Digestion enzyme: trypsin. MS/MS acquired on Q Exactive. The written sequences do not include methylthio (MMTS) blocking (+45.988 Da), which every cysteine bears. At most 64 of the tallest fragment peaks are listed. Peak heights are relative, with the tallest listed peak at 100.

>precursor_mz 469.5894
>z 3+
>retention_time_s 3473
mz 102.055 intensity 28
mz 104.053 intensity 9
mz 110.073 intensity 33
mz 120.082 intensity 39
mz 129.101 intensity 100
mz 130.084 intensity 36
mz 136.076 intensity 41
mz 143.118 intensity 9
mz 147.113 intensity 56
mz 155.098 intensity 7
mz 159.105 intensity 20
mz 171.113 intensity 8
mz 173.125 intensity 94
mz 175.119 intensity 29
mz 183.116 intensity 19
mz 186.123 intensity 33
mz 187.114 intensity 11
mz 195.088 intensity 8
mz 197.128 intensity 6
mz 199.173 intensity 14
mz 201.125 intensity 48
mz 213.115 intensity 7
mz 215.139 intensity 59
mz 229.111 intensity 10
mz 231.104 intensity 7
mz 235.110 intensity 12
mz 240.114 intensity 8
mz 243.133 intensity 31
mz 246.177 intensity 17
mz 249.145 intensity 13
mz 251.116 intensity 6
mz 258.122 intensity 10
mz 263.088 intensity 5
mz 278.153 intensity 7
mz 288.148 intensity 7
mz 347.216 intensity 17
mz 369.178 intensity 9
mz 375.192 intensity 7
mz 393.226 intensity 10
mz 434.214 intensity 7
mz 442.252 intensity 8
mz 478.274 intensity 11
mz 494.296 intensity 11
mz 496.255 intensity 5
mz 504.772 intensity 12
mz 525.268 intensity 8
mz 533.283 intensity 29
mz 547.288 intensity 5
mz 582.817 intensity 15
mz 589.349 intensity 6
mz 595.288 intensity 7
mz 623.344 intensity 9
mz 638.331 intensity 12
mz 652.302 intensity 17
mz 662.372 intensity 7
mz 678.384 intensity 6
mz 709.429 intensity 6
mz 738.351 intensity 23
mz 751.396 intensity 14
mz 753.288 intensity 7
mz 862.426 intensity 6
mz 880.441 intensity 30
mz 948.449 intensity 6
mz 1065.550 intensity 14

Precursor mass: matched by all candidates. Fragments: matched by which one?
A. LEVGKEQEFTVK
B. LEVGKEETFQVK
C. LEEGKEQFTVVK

The answer is A. In terms of matched b and y ions, the counts are 11 for A, 9 for B and 4 for C.

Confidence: very strong
Peaks accounted for:
ion	m/z
y1	147.11
y2	246.18
y4	494.30
y5	623.34
y6	751.40
y7	880.44
y8(2+)	504.77
y9	1065.55
y9(2+)	533.28
y10(2+)	582.82
b2	243.13
y1-H2O	129.10
y1-NH3	130.08
y7-H2O	862.43
y8-NH3(2+)	496.26
y11-H2O(2+)	638.33
a2	215.14
immonium E	102.06
immonium F	120.08